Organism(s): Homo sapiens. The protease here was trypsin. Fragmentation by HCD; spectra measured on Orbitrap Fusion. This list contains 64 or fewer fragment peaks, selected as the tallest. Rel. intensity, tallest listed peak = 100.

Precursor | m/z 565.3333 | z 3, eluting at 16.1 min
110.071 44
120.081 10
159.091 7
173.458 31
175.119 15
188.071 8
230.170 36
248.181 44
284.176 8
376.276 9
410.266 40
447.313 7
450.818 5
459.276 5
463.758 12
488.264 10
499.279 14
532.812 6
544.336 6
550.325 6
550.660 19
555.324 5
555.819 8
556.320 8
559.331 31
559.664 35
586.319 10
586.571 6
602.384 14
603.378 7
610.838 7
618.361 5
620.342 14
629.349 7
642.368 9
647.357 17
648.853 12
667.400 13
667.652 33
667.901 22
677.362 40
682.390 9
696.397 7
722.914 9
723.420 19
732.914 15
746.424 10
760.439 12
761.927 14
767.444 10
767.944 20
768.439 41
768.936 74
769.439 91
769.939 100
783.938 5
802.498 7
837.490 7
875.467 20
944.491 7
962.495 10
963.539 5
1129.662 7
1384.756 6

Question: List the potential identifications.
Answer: (+229.16)-TQSTVESLSK(+229.16)R (confidence 0.99)

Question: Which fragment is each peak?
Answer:
| m/z | ion |
|---|---|
| 175.119 | y1 |
| 410.266 | y5(2+) |
| 618.361 | y9(2+) |
| 682.390 | y10(2+) |
| 459.276 | b2 |
| 647.357 | b4 |
| 746.424 | b5 |
| 875.467 | b6 |
| 962.495 | b7 |
| 760.439 | b10(2+) |
| 602.384 | y3-NH3 |
| 802.498 | y5-NH3 |
| 629.349 | b4-H2O |
| 944.491 | b7-H2O |
| 559.331 | prec-H2O(3+) |
| 230.170 | whole tag |
| 559.664 | prec-H2O(3+) isotope |